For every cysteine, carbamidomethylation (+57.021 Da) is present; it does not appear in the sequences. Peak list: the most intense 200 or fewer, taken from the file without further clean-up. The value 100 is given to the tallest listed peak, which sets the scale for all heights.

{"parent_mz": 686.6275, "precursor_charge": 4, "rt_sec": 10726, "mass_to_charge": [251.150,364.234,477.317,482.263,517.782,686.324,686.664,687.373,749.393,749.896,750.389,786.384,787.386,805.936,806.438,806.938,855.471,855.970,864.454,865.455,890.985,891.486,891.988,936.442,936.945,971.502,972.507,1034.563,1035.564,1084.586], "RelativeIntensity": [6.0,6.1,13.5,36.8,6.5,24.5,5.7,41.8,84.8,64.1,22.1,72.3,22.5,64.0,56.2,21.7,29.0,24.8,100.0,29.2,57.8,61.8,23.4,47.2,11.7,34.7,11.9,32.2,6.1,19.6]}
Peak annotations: b2 = 251.150 | b3 = 364.234 | b4 = 477.317 | b9++ = 482.263 | b10++ = 517.782 | y13++ = 749.393 | y13++ iso1 = 749.896 | y6 = 786.384 | y6 iso1 = 787.386 | y14++ = 805.936 | y14++ iso1 = 806.438 | y14++ iso2 = 806.938 | y15++ = 855.471 | y15++ iso1 = 855.970 | b8 = 864.454 | b8 iso1 = 865.455 | y16++ = 890.985 | y16++ iso1 = 891.486 | y16++ iso2 = 891.988 | y8 = 971.502 | y8 iso1 = 972.507 | b10 = 1034.563 | b10 iso1 = 1035.564 | y9 = 1084.586
First choice: HLIIGSDQVAVLGEQVLGKPHTFER
Estimated probability: 0.90
Alternatives: none
Modified residues: none; Monoisotopic mass: 2742.4817 Da; Mass error: -0.3 ppm; Bond coverage: 11 of 24; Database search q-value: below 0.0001; Taxon: Pseudomonas putida; Residues whose order the peaks leave open: H1-L2, G5-Q8, G13-V16, G18-K19, P20-R25

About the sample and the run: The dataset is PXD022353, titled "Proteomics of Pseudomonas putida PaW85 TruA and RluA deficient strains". The sample comes from Pseudomonas putida KT2440. Conditions of this sample: strain: PaW85 (KT2440 isogenic); material: whole cells; genotype: wild type; medium: M9 glucose + casamino acids; time: mid-log phase. The protease here was trypsin. The mass spectrometer used for acquisition was LTQ Orbitrap XL.